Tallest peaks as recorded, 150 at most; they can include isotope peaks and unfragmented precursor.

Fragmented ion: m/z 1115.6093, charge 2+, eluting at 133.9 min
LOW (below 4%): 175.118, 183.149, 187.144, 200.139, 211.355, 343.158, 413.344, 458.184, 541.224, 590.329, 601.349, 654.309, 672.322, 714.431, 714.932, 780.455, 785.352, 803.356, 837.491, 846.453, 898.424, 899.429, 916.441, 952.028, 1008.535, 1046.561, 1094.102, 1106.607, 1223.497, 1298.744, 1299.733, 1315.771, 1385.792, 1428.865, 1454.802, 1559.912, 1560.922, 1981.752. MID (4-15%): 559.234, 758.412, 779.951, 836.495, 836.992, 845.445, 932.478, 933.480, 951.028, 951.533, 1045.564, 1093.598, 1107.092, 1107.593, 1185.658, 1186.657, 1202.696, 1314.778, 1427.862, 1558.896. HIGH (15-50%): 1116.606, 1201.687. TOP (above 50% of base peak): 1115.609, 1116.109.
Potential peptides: {"TLDNDIMLIKLSSP(ox)VTLNAR": "25%"}
Fragment assignments:
1116.109 → p++ isotope
1115.609 → p++
1116.606 → p++ 2nd isotope
1201.687 → y11
1314.778 → y12
836.495 → y15++
836.992 → y15++ isotope
1107.092 → p-NH3++
951.533 → y17++ isotope
951.028 → y17++
1558.896 → y14
1202.696 → y11 isotope
1427.862 → y13
1107.593 → p-NH3++ isotope
559.234 → b5
779.951 → y14++
1559.912 → y14 isotope
1106.607 → p-H2O++
714.431 → y13++
1315.771 → y12 isotope
601.349 → y11++
1008.535 → y18++
916.441 → b8
785.352 → b7-H2O
175.118 → y1
837.491 → y15++ 2nd isotope
1428.865 → y13 isotope
780.455 → y14++ isotope
343.158 → internal-LDN
187.144 → a2
541.224 → b5-H2O
803.356 → b7
898.424 → b8-H2O
952.028 → y17++ 2nd isotope
714.932 → y13++ isotope
672.322 → b6
458.184 → internal-LDND
1560.922 → y14 2nd isotope
899.429 → b8-H2O isotope
654.309 → b6-H2O

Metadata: Source organism: Mus musculus. Sample details: strain: Pkd1 flox/flox; Pax8rtTA; TetOCre; material: primary kidney cell culture; extract: anti-Anks3 immunoprecipitate, 75 kDa gel band. Protease for the digest: trypsin. Instrument = Q Exactive Plus.